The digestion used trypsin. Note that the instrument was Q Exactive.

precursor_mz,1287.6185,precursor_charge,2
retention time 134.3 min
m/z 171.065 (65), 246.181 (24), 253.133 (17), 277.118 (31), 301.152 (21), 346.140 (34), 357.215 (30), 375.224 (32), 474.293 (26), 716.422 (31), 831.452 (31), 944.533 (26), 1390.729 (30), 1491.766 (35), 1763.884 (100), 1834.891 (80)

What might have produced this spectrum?
FESVNYAGTNTNNFALDELVEVK
Reliability: 99%

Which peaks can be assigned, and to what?
y2 +VK (246.181); y3 +E (375.224); y4 +V (474.293); y6 +EL (716.422); y7 +D (831.452); y8 +L (944.533); y12 (1390.729); y13 +T (1491.766); y16 +GTN (1763.884); y17 +A (1834.891); b2 +FE (277.118); y3-18 (357.215); b3-18 (346.140); SVN internal (301.152)

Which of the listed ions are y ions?
y2, y3, y4, y6, y7, y8, y12, y13, y16 and y17.

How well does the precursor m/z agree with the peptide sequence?
The calculated m/z equals 1287.6216; accordingly, the error equals -2.4 ppm.